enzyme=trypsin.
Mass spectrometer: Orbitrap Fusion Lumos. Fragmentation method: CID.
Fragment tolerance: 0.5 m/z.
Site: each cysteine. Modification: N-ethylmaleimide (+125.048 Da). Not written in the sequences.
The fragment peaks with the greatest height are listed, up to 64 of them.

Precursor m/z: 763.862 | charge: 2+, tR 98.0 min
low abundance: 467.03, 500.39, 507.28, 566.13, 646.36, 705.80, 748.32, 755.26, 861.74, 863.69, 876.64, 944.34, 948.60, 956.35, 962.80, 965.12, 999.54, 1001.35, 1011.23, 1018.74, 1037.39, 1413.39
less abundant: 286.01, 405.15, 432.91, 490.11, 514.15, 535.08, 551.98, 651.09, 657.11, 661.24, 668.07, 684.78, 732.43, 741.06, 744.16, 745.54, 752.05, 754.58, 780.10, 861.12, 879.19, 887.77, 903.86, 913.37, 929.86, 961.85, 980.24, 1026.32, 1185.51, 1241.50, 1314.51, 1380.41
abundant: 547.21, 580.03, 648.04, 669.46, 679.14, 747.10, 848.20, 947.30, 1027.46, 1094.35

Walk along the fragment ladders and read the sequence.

Since the precursor at m/z 763.862 has charge 2+, its neutral mass is 1525.709 Da.

y ladder (C-terminus first), start = water + proton (19.018):
y ion 490.11: +471.09 = an unresolved gap
y ion 547.21: +57.10 = G
y ion 648.04: +100.83 = T
y ion 747.10: +99.06 = V
y ion 848.20: +101.10 = T
y ion 947.30: +99.10 = V
y ion 1094.35: +147.05 = F
y ion 1241.50: +147.15 = F
y ion 1413.39: +171.89 = a gap consistent with A + T, or D + G
MH+ exceeds the last y ion by 113.33, corresponding to L/I

b series, N-terminal end first, starting from the mass of a proton (1.007):
b ion 286.01: +285.00 = a gap consistent with C(+125.05) + G, or E + R, or V + W
b ion 432.91: +146.90 = F
b ion 580.03: +147.12 = F
b ion 679.14: +99.11 = V
b ion 780.10: +100.96 = T
b ion 879.19: +99.09 = V
b ion 980.24: +101.05 = T
b ion 1037.39: +57.15 = G
b ion 1380.41: +343.02 = a gap consistent with C(+125.05) + D
From the final b ion to the whole peptide (MH+ minus water): 128.30 = K/Q

Reading, N- to C-terminus: L[171.89]FFVTVTG[343.02](K/Q) (unresolved stretches are given as masses). Read L as L or I.

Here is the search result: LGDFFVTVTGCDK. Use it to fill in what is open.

171.89 = GD (calculated 172.048)
343.02 = C[+125.0477]D (calculated 343.084)
Whole peptide: calculated 1525.712 Da, measured 1525.709.

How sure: near certain, 99%
Explained peaks:
848.20: y7
947.30: y8
679.14: b6
1094.35: y9
648.04: y5
547.21: y4
747.10: y6
580.03: b5
861.12: b8-H2O
879.19: b8
405.15: a4
551.98: a5
780.10: b7
1241.50: y10
980.24: b9
432.91: b4
286.01: b3
490.11: y3
661.24: b6-H2O
1380.41: b12
1413.39: y12
1037.39: b10